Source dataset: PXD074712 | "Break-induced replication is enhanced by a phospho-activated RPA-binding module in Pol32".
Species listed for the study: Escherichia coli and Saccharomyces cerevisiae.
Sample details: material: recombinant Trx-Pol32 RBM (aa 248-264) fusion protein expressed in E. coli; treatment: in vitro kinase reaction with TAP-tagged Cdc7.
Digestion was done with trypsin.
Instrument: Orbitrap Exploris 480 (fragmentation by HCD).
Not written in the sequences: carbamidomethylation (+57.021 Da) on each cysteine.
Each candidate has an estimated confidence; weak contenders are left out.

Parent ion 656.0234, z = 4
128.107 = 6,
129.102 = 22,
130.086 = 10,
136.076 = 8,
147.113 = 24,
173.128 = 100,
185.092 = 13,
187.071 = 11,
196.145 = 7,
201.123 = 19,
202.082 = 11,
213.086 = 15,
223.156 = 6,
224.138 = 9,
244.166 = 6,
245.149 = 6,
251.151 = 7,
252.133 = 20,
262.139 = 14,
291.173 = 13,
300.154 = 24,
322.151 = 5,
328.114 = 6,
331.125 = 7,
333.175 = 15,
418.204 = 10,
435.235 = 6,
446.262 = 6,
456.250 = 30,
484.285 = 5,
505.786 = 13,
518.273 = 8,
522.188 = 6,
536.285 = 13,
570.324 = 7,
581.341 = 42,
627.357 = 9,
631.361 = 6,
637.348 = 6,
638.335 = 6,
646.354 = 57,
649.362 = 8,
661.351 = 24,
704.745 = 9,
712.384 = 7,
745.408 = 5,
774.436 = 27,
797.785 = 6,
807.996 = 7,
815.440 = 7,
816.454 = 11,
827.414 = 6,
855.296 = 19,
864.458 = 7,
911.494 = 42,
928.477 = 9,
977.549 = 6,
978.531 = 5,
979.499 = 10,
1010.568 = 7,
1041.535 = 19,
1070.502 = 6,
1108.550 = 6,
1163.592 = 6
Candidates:
#1 TVP(ox)DN(deam)GNYEHDYEGADDMPSHIK	very low, 35%
#2 TVPDN(deam)GNYEH(ox)DYEGADDMPSHIK	very low, 30%
#3 TVPDN(deam)GNYEHDYEGADDM(ox)PSHIK	very low, 15%
The peaks do not settle the modification site.
Precursor neutral mass: 2620.064 Da
Annotated peaks for the leading candidate: 173.128 = a2; 581.341 = y5; 147.113 = y1; 129.102 = y1-H2O; 201.123 = b2; 291.173 = y5++; 130.086 = y1-NH3; 136.076 = imm(Y); 712.384 = y6; 435.235 = int. PSHI; 827.414 = y7; 1070.502 = y10; 322.151 = int. PSH; 484.285 = y4